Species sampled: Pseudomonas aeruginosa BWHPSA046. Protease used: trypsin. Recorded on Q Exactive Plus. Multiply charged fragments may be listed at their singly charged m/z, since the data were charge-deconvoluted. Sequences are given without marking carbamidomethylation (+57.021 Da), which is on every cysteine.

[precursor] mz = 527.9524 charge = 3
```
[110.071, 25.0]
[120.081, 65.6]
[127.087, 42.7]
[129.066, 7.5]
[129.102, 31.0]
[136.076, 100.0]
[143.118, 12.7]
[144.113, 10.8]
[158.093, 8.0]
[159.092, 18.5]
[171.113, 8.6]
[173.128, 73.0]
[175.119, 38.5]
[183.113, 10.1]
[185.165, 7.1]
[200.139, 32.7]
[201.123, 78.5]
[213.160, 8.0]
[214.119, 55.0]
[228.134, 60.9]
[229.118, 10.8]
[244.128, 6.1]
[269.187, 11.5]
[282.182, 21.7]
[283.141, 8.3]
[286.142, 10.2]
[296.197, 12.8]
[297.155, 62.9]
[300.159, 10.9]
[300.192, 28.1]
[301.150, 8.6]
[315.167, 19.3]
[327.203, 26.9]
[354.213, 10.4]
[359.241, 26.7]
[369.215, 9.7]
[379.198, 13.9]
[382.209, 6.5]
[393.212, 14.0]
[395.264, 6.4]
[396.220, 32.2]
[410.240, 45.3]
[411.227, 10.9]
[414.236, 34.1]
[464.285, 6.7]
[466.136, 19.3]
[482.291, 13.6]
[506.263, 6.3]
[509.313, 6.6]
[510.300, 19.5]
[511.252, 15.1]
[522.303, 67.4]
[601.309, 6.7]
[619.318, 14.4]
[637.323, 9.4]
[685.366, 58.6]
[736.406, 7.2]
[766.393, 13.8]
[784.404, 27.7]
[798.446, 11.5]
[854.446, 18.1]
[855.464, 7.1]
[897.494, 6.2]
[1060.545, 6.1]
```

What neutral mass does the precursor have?
The value is 1580.835 Da, the product of (m/z − 1.00728) and 3.

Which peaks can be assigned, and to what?
110.071: imm H | 120.081: imm F | 136.076: imm Y | 158.093: y(1)-NH3+ | 175.119: y(1)+ | 359.241: y(3)+ | 511.252: int. LYYA | 522.303: y(4)+ | 619.318: b(6)-H2O+ | 637.323: b(6)+ | 685.366: y(5)+ | 766.393: b(7)-H2O+ | 784.404: b(7)+ | 798.446: y(6)+ | 897.494: b(8)+ | 1060.545: b(9)+

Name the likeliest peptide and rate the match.
EAIHSVFLYYAIR, 0.99